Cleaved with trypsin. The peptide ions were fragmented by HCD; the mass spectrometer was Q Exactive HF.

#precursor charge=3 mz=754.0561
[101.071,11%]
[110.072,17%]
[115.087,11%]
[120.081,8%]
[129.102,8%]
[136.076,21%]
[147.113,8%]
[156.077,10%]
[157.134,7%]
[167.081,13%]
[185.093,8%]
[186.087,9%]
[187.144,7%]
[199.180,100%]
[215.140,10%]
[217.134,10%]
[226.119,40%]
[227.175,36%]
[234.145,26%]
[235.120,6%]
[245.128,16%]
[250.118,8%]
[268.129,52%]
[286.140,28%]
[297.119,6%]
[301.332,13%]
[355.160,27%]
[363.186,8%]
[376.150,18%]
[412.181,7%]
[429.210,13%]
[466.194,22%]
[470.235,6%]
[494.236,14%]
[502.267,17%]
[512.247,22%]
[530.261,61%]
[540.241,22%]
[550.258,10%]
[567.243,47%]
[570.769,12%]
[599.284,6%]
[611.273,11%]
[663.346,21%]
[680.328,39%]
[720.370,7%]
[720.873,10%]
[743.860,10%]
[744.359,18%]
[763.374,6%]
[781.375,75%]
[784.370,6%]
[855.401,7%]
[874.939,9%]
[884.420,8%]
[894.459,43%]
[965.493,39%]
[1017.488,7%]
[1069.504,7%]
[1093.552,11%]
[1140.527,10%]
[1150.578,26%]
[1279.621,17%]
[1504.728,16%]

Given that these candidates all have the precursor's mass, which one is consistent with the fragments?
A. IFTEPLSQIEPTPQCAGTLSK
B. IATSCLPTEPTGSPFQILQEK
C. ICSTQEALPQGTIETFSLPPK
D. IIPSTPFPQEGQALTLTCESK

D.

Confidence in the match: high
Interpreted peaks:
101.071 imm(Q)
120.081 imm(F)
129.102 y1-H2O
147.113 y1
167.081 internal-PS-H2O
185.093 internal-PS
186.087 internal-GQ
187.144 internal-LT-CO
199.180 a2
215.140 internal-LT
217.134 internal-PF-CO
226.119 internal-PQ
227.175 b2
234.145 y2
245.128 internal-PF
268.129 internal-PST-H2O
286.140 internal-PST
355.160 internal-PQE
363.186 y3
412.181 internal-PQEG
466.194 y4
530.261 internal-PSTPF
540.241 internal-PQEGQ
567.243 y5
599.284 internal-PFPQE
680.328 y6
743.860 y14-H2O++
744.359 y14-NH3++
763.374 y7-H2O
781.375 y7
874.939 y16++
894.459 y8
965.493 y9
1017.488 y19++
1093.552 y10
1150.578 y11
1279.621 y12
1504.728 y14